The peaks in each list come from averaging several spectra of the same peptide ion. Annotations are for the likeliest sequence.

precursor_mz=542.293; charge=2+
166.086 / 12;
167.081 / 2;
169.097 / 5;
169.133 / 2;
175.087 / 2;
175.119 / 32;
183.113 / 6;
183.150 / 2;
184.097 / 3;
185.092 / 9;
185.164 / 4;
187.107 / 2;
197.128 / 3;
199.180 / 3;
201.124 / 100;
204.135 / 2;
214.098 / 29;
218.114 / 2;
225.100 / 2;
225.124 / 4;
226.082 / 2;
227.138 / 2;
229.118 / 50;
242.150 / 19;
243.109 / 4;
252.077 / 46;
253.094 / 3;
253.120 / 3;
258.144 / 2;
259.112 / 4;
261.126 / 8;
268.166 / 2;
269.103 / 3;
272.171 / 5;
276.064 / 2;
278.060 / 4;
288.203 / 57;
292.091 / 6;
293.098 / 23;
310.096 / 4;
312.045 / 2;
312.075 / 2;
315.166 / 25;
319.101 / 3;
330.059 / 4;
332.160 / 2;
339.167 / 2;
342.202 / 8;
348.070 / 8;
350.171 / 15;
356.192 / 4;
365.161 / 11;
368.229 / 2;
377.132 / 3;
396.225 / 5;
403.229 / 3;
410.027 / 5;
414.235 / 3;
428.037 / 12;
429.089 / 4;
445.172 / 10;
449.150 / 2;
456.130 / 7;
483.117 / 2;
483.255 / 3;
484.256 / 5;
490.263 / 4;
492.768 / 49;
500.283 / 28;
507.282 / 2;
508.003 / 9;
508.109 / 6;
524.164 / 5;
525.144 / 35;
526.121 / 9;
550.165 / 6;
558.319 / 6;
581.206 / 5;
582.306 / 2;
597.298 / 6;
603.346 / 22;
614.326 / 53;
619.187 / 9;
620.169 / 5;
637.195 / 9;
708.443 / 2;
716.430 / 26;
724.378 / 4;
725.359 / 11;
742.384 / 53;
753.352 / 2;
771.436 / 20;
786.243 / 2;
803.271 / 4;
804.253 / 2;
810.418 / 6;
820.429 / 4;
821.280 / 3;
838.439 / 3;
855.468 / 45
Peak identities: 175.12 [y1 +R]; 288.20 [y2 +I]; 403.23 [y3 +D]; 500.28 [y4 +P]; 614.33 [y5 +N]; 742.38 [y6 +Q]; 855.47 [y7 +L]; 229.12 [b2 +DI]; 342.20 [b3 +L]; 483.26 [y4-NH3]; 597.30 [y5-NH3]; 724.38 [y6-H2O]; 725.36 [y6-NH3]; 838.44 [y7-NH3]; 201.12 [a2]; 242.15 [internal LQ]; 243.11 [internal QN]; 356.19 [internal LQN]
Possible sequences:
1) DILQNPDIR - 99%
Modified residues: none | Chemical formula: C46H78N14O16 | Monoisotopic mass: 1082.5720 Da | Intensity explained: 44% | Protein: Glutaredoxin 4 (grxD, P0AC69) | Species: Escherichia coli | Order not fixed by the main ion series: D1-I2

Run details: The sample was prepared from Escherichia coli. Frag. method: HCD.